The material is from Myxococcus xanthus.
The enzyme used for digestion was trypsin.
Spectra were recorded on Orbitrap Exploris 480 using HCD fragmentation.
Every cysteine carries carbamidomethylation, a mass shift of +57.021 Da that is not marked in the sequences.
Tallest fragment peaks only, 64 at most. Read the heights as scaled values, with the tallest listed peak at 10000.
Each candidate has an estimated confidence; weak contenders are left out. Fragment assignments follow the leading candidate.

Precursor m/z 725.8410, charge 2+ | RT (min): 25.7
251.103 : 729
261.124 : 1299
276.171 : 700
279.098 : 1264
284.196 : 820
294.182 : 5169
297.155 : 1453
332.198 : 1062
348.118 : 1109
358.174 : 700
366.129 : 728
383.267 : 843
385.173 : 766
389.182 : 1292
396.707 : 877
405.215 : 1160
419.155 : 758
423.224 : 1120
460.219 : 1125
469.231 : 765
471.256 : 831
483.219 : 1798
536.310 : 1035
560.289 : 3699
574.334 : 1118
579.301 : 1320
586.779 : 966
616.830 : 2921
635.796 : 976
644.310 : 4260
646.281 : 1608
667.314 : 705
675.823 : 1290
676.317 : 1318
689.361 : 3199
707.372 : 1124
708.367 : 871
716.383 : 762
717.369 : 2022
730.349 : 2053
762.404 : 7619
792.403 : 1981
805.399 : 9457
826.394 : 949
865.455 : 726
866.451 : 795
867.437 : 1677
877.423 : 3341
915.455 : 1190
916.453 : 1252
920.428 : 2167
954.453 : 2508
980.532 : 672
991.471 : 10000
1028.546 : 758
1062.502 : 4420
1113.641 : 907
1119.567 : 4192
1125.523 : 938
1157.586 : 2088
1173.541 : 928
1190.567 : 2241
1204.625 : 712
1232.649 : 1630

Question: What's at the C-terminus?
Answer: That is arginine (R).

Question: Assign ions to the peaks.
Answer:
261.124,b2
297.155,PQA internal
389.182,b3
460.219,b4
483.219,PQAAD internal
579.301,y4
586.779,y10-18^2
635.796,y11-17^2
644.310,y11^2
646.281,b6
805.399,y6
920.428,y7
991.471,y8
1062.502,y9
1173.541,y10-17
1190.567,y10

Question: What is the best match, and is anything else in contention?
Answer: {"YPQAADPEAFWR": "firm, 99%"}

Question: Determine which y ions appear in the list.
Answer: y4, y6, y7, y8, y9, y10 and y11.

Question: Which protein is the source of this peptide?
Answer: SDR family NAD(P)-dependent oxidoreductase (HNV28_06925, A0A7Y4MR22), residues 96 to 107.

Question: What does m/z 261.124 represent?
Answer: The ion b2 gives the peak at m/z 261.124; it corresponds to the first 2 residues (YP), charge 1+.